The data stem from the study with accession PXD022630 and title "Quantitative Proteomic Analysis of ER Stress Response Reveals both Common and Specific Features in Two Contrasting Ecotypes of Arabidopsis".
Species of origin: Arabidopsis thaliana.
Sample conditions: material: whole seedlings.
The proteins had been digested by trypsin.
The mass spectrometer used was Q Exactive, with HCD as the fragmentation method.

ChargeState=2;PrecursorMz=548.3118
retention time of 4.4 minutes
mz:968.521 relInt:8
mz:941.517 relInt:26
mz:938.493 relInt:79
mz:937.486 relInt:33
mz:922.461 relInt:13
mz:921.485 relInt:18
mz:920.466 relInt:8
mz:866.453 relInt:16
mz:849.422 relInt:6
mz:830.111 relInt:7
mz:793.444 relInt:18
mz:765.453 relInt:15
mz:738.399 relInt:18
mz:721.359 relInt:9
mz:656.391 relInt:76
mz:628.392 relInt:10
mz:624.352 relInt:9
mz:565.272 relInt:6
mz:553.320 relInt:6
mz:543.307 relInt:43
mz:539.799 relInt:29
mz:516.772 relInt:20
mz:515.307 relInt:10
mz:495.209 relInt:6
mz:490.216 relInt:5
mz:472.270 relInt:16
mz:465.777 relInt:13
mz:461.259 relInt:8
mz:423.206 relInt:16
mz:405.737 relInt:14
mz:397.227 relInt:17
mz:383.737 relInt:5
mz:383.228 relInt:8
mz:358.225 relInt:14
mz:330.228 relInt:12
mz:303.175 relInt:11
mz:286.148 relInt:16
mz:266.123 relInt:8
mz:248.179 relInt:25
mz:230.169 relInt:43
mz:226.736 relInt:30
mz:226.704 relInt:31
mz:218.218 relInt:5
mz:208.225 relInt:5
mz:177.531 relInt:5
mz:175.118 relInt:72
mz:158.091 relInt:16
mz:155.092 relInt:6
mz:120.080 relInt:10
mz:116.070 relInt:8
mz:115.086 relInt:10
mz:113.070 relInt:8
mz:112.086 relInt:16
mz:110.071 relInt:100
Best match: (+229.16)-QNALHQR [confident, 99%]
Molecular formula: C43[13C]4H79N16[15N]O13 | Error: -5.2 ppm | Intensity explained: 60% | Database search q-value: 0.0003 | Order taken from the database: none
Ion assignments: H immonium at 110.071; R-NH3 immonium at 112.086; y_1-NH3 at 158.091; y_1 at 175.118; whole tag at 230.169; internal-HQ at 266.123; y_2-NH3 at 286.148; y_2 at 303.175; a_1 at 330.228; b_1 at 358.225; b_5(2+) at 397.227; y_3-NH3 at 423.206; b_6(2+) at 461.259; b_2 at 472.270; a_3 at 515.307; prec-NH3(2+) at 539.799; b_3 at 543.307; y_4 at 553.320; y_5 at 624.352; a_4 at 628.392; b_4 at 656.391; y_6-NH3 at 721.359; y_6 at 738.399; a_5 at 765.453; b_5 at 793.444; b_6 at 921.485